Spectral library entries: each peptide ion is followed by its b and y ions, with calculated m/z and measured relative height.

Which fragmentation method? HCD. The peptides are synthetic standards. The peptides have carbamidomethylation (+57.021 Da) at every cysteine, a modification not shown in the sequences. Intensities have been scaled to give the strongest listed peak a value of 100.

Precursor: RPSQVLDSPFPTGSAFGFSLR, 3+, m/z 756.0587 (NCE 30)
175.119	4	y1
254.161	3	b2
284.664	2	b5++
341.206	5	b6++
375.235	4	y3
398.719	4	b7++
442.235	18	b8++
442.735	6	y8++
469.252	3	b4
490.762	13	b9++
522.303	5	y4
564.296	6	b10++
568.320	13	b5
570.296	85	y11++
579.325	25	y5
643.830	3	y12++
681.404	9	b6
692.356	3	y13++
726.393	30	y6
796.431	32	b7
797.430	26	y7
883.463	55	b8
884.462	29	y8
941.484	38	y9
1042.532	34	y10
1127.584	100	b10
1139.584	91	y11
1286.653	5	y12
1383.706	3	y13

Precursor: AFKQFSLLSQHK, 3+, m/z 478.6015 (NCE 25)
147.113	25	y1
219.113	47	b2
284.172	14	y2
306.677	23	y5++
311.671	3	b5++
355.187	11	b6++
363.219	11	y6++
406.735	10	y7++
411.729	6	b7++
412.230	11	y3
468.271	3	b8++
475.266	5	b4
480.269	4	y8++
499.262	95	y4
544.298	15	y9++
608.346	63	y10++
612.346	100	y5
622.335	11	b5
681.880	26	y11++
709.367	25	b6
725.430	26	y6
812.462	9	y7
822.451	32	b7
1087.589	3	y9

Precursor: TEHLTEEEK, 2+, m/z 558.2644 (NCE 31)
147.113	47	y1
231.098	9	b2
276.155	12	y2
368.156	13	b3
443.219	100	y7++
635.288	39	y5
748.372	33	y6
885.431	15	y7

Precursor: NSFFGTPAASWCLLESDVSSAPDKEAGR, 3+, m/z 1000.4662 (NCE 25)
175.119	2	y1
202.082	15	b2
232.140	2	y2
303.178	4	y3
349.151	46	b3
386.701	1	y7++
432.220	3	y4
496.219	6	b4
509.252	2	y10++
553.241	2	b5
558.786	1	y11++
560.315	7	y5
654.288	8	b6
659.815	1	y13++
724.337	2	y14++
772.395	16	y7
780.879	2	y15++
822.378	1	b8
837.421	2	y16++
843.432	4	y8
917.436	4	y17++
930.464	8	y9
1010.476	6	y18++
1017.496	10	y10
1053.992	11	y19++
1089.510	10	y20++
1116.564	8	y11
1125.029	4	y21++
1173.555	100	y22++
1224.079	9	y23++
1231.591	5	y12
1252.590	34	y24++
1318.623	10	y13
1326.124	23	y25++
1399.658	3	y26++
1447.666	6	y14
1560.750	4	y15
1833.865	2	y17

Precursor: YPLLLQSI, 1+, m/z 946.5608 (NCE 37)
132.102	8	y1
219.134	4	y2
261.123	100	b2
347.193	3	y3
374.207	85	b3
487.292	48	b4
600.376	6	b5
728.434	1	b6

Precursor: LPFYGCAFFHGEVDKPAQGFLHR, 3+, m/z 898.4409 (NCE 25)
175.119	21	y1
211.144	50	b2
358.213	30	b3
463.254	19	y8++
521.276	20	b4
527.301	46	y9++
578.297	13	b5
727.381	18	y13++
795.910	23	y14++
820.864	24	b14++
869.445	17	y15++
925.500	100	y8
978.497	15	y17++
1087.023	42	y19++
1168.555	47	y20++
1242.089	26	y21++
1290.616	20	y22++
1768.815	12	b15

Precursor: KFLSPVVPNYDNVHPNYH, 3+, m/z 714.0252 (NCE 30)
156.077	100	y1
276.171	8	b2
319.140	6	y2
334.151	9	y5++
336.708	1	b6++
383.685	1	y6++
386.242	1	b7++
389.255	11	b3
433.183	5	y3
434.768	1	b8++
440.707	4	y7++
476.287	16	b4
498.220	1	y8++
530.236	46	y4
573.340	4	b5
579.752	2	y9++
667.295	14	y5
672.408	18	b6
685.300	47	y11++
734.834	10	y12++
737.390	1	b13++
766.363	3	y6
771.476	31	b7
805.920	3	b14++
832.894	13	y14++
876.410	3	y15++
880.406	5	y7
911.468	2	b16++
982.572	5	b9
992.999	2	b17++
995.433	7	y8
1158.496	2	y9
1260.662	2	b11
1369.592	15	y11

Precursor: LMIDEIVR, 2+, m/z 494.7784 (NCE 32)
175.119	9	y1
245.132	28	b2
274.187	3	y2
358.216	1	b3
372.716	1	y6++
387.271	7	y3
438.236	1	y7++
473.243	1	b4
516.314	25	y4
602.285	1	b5
631.341	50	y5
744.425	100	y6
875.466	25	y7

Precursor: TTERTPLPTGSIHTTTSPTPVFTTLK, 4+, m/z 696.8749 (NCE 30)
147.113	6	y1
203.103	3	b2
295.151	3	b5++
343.677	11	b6++
361.245	3	y3
400.219	8	b7++
403.245	48	y7++
448.745	4	b8++
462.292	8	y4
502.295	3	y9++
589.294	13	b5
609.361	33	y5
708.429	14	y6
746.891	11	b14++
765.912	2	y14++
797.415	3	b15++
799.431	60	b7
805.482	100	y7
847.939	8	b16++
891.455	28	b17++
894.481	3	y17++
906.529	8	y8
945.004	6	y18++
990.505	16	b19++
993.531	26	y19++
1003.582	9	y9
1254.669	6	b12

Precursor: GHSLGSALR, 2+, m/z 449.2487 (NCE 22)
175.119	3	y1
195.088	81	b2
282.120	21	b3
288.203	1	y2
359.240	1	y3
395.204	6	b4
420.738	10	y8++
446.272	5	y4
452.225	3	b5
503.294	28	y5
539.257	1	b6
610.294	1	b7
616.378	32	y6
703.410	100	y7
723.378	2	b8

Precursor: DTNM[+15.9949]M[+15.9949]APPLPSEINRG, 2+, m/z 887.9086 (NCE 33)
217.082	5	b2
232.140	5	y2
331.125	13	b3
346.183	13	y3
459.267	13	y4
478.160	23	b4
540.296	26	y10++
588.310	4	y5
625.196	9	b5
675.342	4	y6
696.233	11	b6
772.395	98	y7
885.479	4	y8
982.532	15	y9
1003.422	2	b9
1079.584	100	y10
1150.621	12	y11

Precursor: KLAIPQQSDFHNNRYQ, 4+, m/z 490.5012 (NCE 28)
147.076	16	y1
242.186	3	b2
262.184	4	b5++
310.140	2	y2
313.223	11	b3
326.213	7	b6++
390.242	2	b7++
416.196	12	y6++
426.307	100	b4
436.862	1	y10+++
466.241	1	y3
489.731	27	y7++
491.272	12	b9++
511.899	42	y12+++
523.360	15	b5
547.244	11	y8++
549.594	1	y13+++
580.284	6	y4
590.760	73	y9++
651.419	12	b6
654.789	49	y10++
694.327	14	y5
718.819	8	y11++
767.345	4	y12++
831.386	6	y6
978.454	2	y7

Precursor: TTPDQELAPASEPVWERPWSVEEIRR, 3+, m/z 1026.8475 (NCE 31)
175.119	35	y1
203.103	8	b2
222.656	1	y3++
331.220	1	y2
401.233	1	y6++
415.182	1	b4
444.304	5	y3
444.749	1	y7++
543.241	2	b5
573.347	4	y4
586.315	7	y9++
664.365	8	y10++
672.284	4	b6
728.886	2	y11++
785.368	2	b7
821.926	2	y12++
856.405	4	b8
919.987	19	y14++
984.508	3	y15++
1063.542	4	y17++
1112.069	100	y18++
1147.587	38	y19++
1171.622	2	y9
1204.130	21	y20++
1268.651	8	y21++
1327.723	1	y10
1332.680	4	y22++
1390.194	2	y23++
1438.720	7	y24++

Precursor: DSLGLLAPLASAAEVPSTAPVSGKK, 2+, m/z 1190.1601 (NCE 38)
203.066	4	b2
275.208	3	y2
316.150	8	b3
332.229	4	y3
373.172	40	b4
419.261	17	y4
486.256	23	b5
599.340	9	b6
615.382	69	y6
670.377	6	b7
686.420	12	y7
787.467	8	y8
874.499	4	y9
971.552	100	y10
1070.620	19	y11
1199.663	8	y12
1270.700	9	y13
1341.737	7	y14
1428.769	12	y15
1499.806	5	y16
1709.943	18	y18
1780.980	4	y19